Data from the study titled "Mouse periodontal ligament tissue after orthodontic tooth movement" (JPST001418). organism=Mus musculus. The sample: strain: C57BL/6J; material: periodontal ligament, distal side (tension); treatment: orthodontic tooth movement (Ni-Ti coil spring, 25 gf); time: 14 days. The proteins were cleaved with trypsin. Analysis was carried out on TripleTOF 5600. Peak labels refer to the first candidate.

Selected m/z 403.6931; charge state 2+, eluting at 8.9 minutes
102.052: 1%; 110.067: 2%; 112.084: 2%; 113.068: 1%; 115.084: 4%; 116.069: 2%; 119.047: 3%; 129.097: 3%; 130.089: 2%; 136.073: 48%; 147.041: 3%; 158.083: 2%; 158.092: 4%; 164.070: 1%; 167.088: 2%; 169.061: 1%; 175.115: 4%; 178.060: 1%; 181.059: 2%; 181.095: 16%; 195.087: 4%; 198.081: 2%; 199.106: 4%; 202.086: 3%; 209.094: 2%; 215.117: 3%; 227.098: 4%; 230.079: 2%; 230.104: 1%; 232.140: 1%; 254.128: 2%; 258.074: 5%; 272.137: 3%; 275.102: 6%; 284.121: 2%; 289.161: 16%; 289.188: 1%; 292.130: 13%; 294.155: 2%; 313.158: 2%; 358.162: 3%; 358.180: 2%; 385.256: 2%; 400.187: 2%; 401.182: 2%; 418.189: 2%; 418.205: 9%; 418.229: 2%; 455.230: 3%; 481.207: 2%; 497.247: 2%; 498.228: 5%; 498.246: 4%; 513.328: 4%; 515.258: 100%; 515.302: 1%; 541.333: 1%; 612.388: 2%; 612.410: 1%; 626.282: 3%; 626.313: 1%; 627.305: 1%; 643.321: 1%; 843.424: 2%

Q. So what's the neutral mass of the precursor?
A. In daltons, 805.372, from (m/z − 1.00728) × 2.

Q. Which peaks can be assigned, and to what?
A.
- y1-NH3, 158.092
- y2-NH3, 215.117
- y2, 232.140
- y3-NH3, 272.137
- b2-NH3, 275.102
- y3, 289.161
- b2, 292.130
- y6-H2O^2, 313.158
- y4-NH3, 401.182
- y4, 418.205
- y5-H2O, 497.247
- y5-NH3, 498.228
- y5, 515.258
- y6, 643.321

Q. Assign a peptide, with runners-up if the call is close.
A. YQPEGGR (prob. 99%)

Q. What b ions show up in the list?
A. b2.

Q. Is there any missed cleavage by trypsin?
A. No, none.